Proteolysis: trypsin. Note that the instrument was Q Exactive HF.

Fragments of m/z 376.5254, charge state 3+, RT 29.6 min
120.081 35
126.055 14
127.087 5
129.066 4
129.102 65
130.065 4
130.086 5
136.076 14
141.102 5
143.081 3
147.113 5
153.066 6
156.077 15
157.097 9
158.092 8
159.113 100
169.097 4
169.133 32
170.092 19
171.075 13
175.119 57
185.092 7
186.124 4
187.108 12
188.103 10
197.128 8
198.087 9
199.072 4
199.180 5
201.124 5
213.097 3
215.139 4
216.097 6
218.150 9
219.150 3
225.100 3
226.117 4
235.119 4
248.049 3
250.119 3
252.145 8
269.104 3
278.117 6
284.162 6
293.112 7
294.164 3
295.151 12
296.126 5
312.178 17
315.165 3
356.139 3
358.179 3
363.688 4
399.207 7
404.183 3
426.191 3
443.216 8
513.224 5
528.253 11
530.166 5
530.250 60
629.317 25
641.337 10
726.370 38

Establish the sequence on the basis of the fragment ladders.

Given a precursor m/z of 376.5254 and a charge of 3+, the neutral mass equals 1126.554 Da.

y-ion series, C-terminus onward, starting at 19.018 (water plus a proton):
y1 175.119: +156.101 = R
y2 312.178: +137.059 = H
y3 443.216: +131.038 = M
y4 530.250: +87.034 = S
y5 629.317: +99.067 = V
y6 726.370: +97.053 = P
Between the last y ion and the whole peptide (MH+): 401.19 = an open gap

Beginning at a proton (1.007), read the b ions from the N-terminus:
b2 187.108: +186.101 = a gap (could be S + V, in either order)
b3 315.165: +128.057 = Q

Joining the ladders at b 315.165 and y 726.370: 87.03 = S

So far the sequence reads [186.101]QSPVSMHR, with masses in place of the unread parts.

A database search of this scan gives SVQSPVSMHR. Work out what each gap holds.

Gap 186.101 -> SV (186.100)
Calculated mass 1126.555 Da; observed 1126.554 Da.

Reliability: 99%
Peak identities: [(175.119, "y1"), (312.178, "y2"), (443.216, "y3"), (530.250, "y4"), (629.317, "y5"), (726.370, "y6"), (363.688, "y6^2"), (187.108, "b2"), (315.165, "b3"), (158.092, "y1-NH3"), (295.151, "y2-NH3"), (426.191, "y3-NH3"), (513.224, "y4-NH3"), (169.097, "b2-H2O"), (159.113, "a2"), (157.097, "int(SP-CO)"), (169.133, "int(PV-CO)"), (185.092, "int(SP)"), (188.103, "int(QS-CO)"), (197.128, "int(PV)"), (198.087, "int(QS-H2O)"), (216.097, "int(QS)"), (284.162, "int(SPV)"), (356.139, "int(SMH)")]